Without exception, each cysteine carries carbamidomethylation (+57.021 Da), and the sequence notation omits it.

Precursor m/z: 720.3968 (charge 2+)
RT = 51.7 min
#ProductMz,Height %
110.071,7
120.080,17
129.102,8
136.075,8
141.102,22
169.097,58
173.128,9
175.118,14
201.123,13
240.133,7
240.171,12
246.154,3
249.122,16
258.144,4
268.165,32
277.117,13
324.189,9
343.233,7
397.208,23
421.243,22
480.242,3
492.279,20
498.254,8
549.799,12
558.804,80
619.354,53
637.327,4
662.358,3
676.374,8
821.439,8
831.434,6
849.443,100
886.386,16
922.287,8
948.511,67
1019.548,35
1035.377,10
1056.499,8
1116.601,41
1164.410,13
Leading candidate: (pyro)-QIVPAVETPYLAR, probability 0.99
Elemental formula: C67H106N16O19
Theoretical neutral mass: 1438.7820 Da
Intensity explained: 77%
From protein: Kinesin-like protein KIF1B (KIF1B, O60333)
Protein positions: 1668-1680
Neutral mass: 1438.779 Da
Residues whose order the peaks leave open: Q1-V3, E7-T8, P9-L11
Fragment assignments:
  136.075 Y immonium
  141.102 PA-CO internal
  169.097 PA internal
  175.118 y1
  246.154 y2
  268.165 VPA internal
  324.189 b3
  397.208 PAVE internal
  421.243 b4
  492.279 b5
  498.254 PAVET internal
  549.799 y10-H2O²⁺
  558.804 y10²⁺
  619.354 y5
  821.439 b8
  831.434 y7-H2O
  849.443 y7
  948.511 y8
  1019.548 y9
  1116.601 y10

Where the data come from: Sample organism: Homo sapiens. Ion dissociation was performed by HCD.